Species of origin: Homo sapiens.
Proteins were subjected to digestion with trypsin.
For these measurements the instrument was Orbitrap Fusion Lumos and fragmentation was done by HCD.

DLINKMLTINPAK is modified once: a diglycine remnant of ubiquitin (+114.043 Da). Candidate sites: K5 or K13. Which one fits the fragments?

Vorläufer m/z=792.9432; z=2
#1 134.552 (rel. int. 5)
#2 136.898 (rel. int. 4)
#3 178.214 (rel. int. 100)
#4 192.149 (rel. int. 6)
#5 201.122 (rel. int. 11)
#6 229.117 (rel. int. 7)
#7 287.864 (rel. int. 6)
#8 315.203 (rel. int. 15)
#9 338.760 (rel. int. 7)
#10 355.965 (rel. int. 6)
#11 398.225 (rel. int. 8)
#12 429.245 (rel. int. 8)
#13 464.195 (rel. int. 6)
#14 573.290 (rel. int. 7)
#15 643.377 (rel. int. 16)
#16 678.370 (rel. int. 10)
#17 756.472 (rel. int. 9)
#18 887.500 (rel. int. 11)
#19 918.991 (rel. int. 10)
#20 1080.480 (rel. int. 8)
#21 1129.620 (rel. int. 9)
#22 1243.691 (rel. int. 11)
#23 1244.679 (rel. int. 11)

The peptide is DLINK[+114.0429]MLTINPAK; the site is K5. It is K5, and not K13, that fits y3 at 315.203, y6 at 643.377 and y8 at 887.500.

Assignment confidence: confident, 99%
Labelled peaks: 315.203 y3, 429.245 y4, 643.377 y6, 756.472 y7, 887.500 y8, 1129.620 y9, 1243.691 y10, 229.117 b2, 201.122 a2